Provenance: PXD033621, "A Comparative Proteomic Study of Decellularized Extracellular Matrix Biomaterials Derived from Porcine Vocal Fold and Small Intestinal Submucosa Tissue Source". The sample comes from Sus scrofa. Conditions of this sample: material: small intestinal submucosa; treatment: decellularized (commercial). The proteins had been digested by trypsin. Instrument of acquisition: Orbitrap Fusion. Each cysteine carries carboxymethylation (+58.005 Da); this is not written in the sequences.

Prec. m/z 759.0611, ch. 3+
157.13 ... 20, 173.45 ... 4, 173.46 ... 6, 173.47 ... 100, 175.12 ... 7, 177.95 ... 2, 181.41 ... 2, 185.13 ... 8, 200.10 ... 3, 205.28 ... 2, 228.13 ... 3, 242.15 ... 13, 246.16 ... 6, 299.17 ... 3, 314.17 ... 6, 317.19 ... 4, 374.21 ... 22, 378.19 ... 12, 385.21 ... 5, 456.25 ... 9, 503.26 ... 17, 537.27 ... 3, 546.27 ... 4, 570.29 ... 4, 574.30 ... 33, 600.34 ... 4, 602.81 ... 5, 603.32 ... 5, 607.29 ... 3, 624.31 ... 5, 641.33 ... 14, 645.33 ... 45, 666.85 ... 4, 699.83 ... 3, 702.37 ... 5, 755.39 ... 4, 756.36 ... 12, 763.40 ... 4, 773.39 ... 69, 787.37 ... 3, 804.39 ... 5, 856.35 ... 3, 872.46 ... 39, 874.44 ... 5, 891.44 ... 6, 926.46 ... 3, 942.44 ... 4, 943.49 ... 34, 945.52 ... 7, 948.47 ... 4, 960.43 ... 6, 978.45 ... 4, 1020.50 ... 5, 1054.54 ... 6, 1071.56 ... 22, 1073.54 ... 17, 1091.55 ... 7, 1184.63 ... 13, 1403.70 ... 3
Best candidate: AIEAANAYSSILQAVQAAEGAAR - 99%
Chemical formula: C97H159N29O34 | Precursor mass error: +0.5 ppm | Explained intensity: 71% | Bond coverage: 20 of 22 | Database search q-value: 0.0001 | Neutral mass: 2274.161 Da | Residues the ladder does not order: A1-I2
Matched peaks:
157.13 ... 20 [a2+], 173.45 ... 4 [?], 173.46 ... 6 [?], 173.47 ... 100 [?], 175.12 ... 7 [y1+], 177.95 ... 2 [?], 181.41 ... 2 [?], 185.13 ... 8 [b2+], 200.10 ... 3 [int(QA)], 205.28 ... 2 [?], 228.13 ... 3 [int(VQ)], 242.15 ... 13 [int(LQ)], 246.16 ... 6 [y2+], 299.17 ... 3 [int(QAV)], 314.17 ... 6 [b3+], 317.19 ... 4 [y3+], 374.21 ... 22 [y4+], 378.19 ... 12 [y8-H2O++], 385.21 ... 5 [b4+], 456.25 ... 9 [b5+], 503.26 ... 17 [y5+], 537.27 ... 3 [?], 546.27 ... 4 [?], 570.29 ... 4 [b6+], 574.30 ... 33 [y6+], 600.34 ... 4 [?], 602.81 ... 5 [?], 603.32 ... 5 [?], 607.29 ... 3 [?], 624.31 ... 5 [b7-NH3+], 641.33 ... 14 [b7+], 645.33 ... 45 [y7+], 666.85 ... 4 [?], 699.83 ... 3 [?], 702.37 ... 5 [?], 755.39 ... 4 [y8-H2O+], 756.36 ... 12 [y8-NH3+], 763.40 ... 4 [?], 773.39 ... 69 [y8+], 787.37 ... 3 [b8-NH3+], 804.39 ... 5 [b8+], 856.35 ... 3 [?], 872.46 ... 39 [y9+], 874.44 ... 5 [?], 891.44 ... 6 [?], 926.46 ... 3 [y10-NH3+], 942.44 ... 4 [?], 943.49 ... 34 [y10+], 945.52 ... 7 [?], 948.47 ... 4 [?], 960.43 ... 6 [b10-H2O+], 978.45 ... 4 [b10+], 1020.50 ... 5 [?], 1054.54 ... 6 [y11-NH3+], 1071.56 ... 22 [y11+], 1073.54 ... 17 [b11-H2O+], 1091.55 ... 7 [b11+], 1184.63 ... 13 [y12+], 1403.70 ... 3 [?]